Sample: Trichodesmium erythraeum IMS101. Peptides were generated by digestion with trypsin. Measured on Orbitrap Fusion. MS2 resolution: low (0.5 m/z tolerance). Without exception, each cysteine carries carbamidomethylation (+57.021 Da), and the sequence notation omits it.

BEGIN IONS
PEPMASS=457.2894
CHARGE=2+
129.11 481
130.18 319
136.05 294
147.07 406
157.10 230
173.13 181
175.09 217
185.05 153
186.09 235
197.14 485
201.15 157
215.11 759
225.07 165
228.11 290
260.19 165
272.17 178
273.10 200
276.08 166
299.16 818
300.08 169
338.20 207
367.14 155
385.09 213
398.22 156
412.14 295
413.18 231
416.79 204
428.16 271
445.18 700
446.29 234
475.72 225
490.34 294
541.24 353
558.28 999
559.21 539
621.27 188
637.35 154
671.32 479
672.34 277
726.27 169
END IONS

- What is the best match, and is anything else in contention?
  ELILNAIK
Estimated confidence: very high, 99%

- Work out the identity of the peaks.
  {"147.07": "y1", "260.19": "y2", "445.18": "y4", "558.28": "y5", "671.32": "y6", "129.11": "y1-H2O", "428.16": "y4-NH3", "225.07": "b2-H2O", "338.20": "b3-H2O", "637.35": "b6-NH3", "215.11": "a2", "446.29": "y4 M+1", "672.34": "y6 M+1"}

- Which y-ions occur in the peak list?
  y1, y2, y4, y5 and y6.

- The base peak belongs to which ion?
  Ion: y5. m/z: 558.28. Corresponds to the last 5 residues (LNAIK), charge 1+.

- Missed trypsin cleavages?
  No missed cleavages.